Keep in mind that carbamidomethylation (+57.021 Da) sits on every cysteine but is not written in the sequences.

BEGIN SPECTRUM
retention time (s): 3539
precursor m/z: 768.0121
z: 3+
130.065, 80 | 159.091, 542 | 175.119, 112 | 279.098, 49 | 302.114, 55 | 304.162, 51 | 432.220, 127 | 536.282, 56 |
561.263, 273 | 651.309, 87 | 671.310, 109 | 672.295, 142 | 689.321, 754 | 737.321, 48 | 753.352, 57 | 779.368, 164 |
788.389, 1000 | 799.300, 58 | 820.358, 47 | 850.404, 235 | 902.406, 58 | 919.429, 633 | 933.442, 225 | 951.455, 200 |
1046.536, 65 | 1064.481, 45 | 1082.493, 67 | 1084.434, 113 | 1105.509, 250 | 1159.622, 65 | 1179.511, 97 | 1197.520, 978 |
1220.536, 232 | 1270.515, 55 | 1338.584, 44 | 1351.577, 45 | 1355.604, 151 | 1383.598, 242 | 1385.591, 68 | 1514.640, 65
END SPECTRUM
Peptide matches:
- IGEVHDGAATMDWMVQEQER - 0.99
Molecular formula: C96H148N28O34S2
Theoretical neutral mass: 2301.0154 Da
Cleavages seen: 14 of 19
Measured neutral mass: 2301.014 Da
Order not shown by the fragments: I1-H5, G7-A8
Marked peaks:
159.091 imm. W
175.119 y1
302.114 int(DW)
304.162 y2
432.220 y3
536.282 b5
561.263 y4
651.309 b6
671.310 y5-H2O
672.295 y5-NH3
689.321 y5
779.368 b8
788.389 y6
850.404 b9
902.406 y7-NH3
919.429 y7
933.442 b10-H2O
951.455 b10
1064.481 b11-H2O
1082.493 b11
1105.509 y8
1179.511 b12-H2O
1197.520 b12
1220.536 y9
1351.577 y10
1355.604 a13
1383.598 b13
1514.640 b14

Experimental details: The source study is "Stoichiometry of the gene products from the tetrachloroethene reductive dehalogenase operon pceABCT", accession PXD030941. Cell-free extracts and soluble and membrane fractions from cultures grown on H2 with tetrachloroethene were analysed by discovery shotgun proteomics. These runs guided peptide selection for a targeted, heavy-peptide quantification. Peptides were produced with trypsin as the protease. Run on Orbitrap Exploris 480.